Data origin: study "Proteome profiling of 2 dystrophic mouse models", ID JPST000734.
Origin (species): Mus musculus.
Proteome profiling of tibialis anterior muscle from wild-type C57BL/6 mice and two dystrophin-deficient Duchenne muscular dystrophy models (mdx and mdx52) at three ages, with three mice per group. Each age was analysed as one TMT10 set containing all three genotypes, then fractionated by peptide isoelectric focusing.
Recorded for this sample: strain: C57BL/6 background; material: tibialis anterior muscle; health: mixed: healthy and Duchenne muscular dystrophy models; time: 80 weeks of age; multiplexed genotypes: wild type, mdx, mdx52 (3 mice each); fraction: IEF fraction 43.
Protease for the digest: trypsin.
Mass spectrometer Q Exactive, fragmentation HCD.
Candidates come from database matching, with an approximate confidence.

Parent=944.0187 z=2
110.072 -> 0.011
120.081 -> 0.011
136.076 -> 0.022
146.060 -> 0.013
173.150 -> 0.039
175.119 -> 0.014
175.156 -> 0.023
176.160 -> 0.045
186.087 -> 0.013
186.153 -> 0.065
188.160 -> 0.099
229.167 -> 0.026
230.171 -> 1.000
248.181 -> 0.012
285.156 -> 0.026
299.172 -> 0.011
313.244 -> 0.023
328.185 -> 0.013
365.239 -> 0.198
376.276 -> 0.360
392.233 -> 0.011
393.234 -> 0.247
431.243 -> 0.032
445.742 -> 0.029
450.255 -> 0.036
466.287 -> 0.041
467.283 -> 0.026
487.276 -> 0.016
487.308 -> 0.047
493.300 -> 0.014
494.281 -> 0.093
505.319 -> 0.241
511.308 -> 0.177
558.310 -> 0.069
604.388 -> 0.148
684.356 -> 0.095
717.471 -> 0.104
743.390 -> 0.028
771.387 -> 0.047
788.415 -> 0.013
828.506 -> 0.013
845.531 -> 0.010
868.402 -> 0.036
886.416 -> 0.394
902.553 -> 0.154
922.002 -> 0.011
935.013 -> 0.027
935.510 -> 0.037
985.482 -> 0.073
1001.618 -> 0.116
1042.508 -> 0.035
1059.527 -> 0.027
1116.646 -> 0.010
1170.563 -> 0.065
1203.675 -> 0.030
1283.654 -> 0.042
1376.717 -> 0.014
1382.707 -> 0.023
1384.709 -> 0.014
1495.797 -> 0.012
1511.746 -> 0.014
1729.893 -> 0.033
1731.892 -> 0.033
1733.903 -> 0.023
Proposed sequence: [TMT6plex]-YTW[Trp->Kynurenin]SDVGQLVEK[TMT6plex] (prob. 0.90)
Backbone bonds with an ion: 11 of 11; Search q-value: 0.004; Species: Mus musculus; Precursor neutral mass: 1886.023 Da
Fragment assignments:
230.171,cleaved tag
886.416,b5
376.276,y1
393.234,b1
505.319,y2
365.239,a1
902.553,y6
604.388,y3
1001.618,y7
717.471,y4
684.356,b3
494.281,b2
985.482,b6
1170.563,b8
487.308,y2-H2O
771.387,b4
1283.654,b9
466.287,a2
935.510,p-NH3²⁺
868.402,b5-H2O
1042.508,b7
1203.675,y9
743.390,a4
935.013,p-H2O²⁺
285.156,internal VGQ
1382.707,b10
136.076,immonium Y
1511.746,b11
1376.717,y10-NH3
828.506,y5-NH3
186.087,internal GQ
299.172,internal GQL
1116.646,y8
845.531,y5